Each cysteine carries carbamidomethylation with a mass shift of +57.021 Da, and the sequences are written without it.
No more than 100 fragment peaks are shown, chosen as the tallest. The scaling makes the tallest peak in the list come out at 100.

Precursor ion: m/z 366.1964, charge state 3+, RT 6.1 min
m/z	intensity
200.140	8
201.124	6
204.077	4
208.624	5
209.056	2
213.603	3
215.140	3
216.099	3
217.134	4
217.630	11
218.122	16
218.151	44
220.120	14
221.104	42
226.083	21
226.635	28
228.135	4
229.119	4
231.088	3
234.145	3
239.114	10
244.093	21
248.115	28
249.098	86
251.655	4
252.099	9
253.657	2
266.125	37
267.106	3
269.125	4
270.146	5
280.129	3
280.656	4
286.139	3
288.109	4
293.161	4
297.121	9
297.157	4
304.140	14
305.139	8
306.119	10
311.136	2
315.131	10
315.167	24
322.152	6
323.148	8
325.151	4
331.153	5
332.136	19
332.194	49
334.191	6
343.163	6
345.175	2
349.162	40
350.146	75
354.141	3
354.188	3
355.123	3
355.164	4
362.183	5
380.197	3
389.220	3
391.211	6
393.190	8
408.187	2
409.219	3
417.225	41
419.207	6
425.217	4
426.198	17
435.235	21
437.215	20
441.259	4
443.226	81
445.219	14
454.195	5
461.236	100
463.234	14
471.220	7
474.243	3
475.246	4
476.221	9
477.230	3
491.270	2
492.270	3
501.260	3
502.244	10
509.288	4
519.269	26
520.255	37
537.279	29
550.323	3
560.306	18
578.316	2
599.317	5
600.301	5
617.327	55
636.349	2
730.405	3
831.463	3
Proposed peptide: QHTIGVENAK
Chance of being right: 0.99
Mods: none; Elemental formula: C46H77N15O16; Bond coverage: 7 of 9; From protein: LOW QUALITY PROTEIN: uncharacterized protein LOC113519879 (LOC113519879, A0ABM3MZ11); Residues: 396-405; Precursor neutral mass: 1095.567 Da; Residues the ladder does not order: Q1-H2, A9-K10
Peak assignments: 218.151 [y2], 332.194 [y3], 461.236 [y4], 560.306 [y5], 280.656 [y5(2+)], 617.327 [y6], 730.405 [y7], 831.463 [y8], 266.125 [b2], 537.279 [b5], 636.349 [b6], 200.140 [y2-18], 201.124 [y2-17], 315.167 [y3-17], 443.226 [y4-18], 599.317 [y6-18], 600.301 [y6-17], 248.115 [b2-18], 249.098 [b2-17], 349.162 [b3-18], 350.146 [b3-17], 463.234 [b4-17], 519.269 [b5-18], 520.255 [b5-17], 509.288 [a5], 215.140 [TI internal], 216.099 [EN-28 internal], 221.104 [HT-18 internal], 226.083 [EN-18 internal], 229.119 [VE internal], 239.114 [HT internal], 244.093 [EN internal], 286.139 [GVE internal], 297.121 [ENA-18 internal], 315.131 [ENA internal], 325.151 [VEN-18 internal], 343.163 [VEN internal], 409.219 [HTIG internal]

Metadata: Sample: Galleria mellonella. Experimental condition: material: saliva; time: larva; medium: beeswax. Enzymatic digestion was performed using trypsin. Instrument used: Q Exactive HF.